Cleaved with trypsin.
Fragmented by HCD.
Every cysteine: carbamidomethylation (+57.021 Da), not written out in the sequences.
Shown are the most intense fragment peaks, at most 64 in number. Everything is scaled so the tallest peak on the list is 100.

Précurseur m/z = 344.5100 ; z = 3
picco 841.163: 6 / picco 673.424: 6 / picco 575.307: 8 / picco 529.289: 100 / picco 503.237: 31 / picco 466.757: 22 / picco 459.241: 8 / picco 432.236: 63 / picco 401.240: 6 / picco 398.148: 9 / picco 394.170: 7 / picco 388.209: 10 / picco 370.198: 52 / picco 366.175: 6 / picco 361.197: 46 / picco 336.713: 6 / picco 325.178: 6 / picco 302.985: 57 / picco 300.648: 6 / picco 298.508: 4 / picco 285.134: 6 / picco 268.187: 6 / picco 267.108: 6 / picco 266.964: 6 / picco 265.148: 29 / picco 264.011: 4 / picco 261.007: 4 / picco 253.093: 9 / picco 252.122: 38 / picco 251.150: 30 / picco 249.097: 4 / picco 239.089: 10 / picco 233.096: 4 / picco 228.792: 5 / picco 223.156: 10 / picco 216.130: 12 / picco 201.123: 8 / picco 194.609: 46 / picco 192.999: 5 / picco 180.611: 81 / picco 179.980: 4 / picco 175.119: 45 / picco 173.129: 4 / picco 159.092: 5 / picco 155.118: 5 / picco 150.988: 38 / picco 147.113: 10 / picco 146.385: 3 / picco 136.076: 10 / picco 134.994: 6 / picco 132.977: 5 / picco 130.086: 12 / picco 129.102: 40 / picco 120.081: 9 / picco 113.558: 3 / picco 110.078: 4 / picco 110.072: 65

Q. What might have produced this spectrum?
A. HLHDPAWR
Estimated probability: 99%

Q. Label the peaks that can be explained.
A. immonium H (110.072) | immonium W (159.092) | y1 (175.119) | b3^2 (194.609) | a2 (223.156) | b2 (251.150) | b4^2 (252.122) | internal-HD (253.093) | y4^2 (265.148) | b5^2 (300.648) | y2 (361.197) | internal-LHD (366.175) | b3-H2O (370.198) | b3 (388.209) | y3 (432.236) | b4 (503.237) | y4 (529.289)

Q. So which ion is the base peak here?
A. Ion y4 is the peak at m/z 529.289: the last 4 residues (PAWR), charge 1+.

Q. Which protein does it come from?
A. Beta-1,4-galactosyltransferase 7 (B4GALT7, Q9UBV7), residues 257 to 264.

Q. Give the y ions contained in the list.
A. y1, y2, y3 and y4.

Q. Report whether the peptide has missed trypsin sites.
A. No missed cleavages.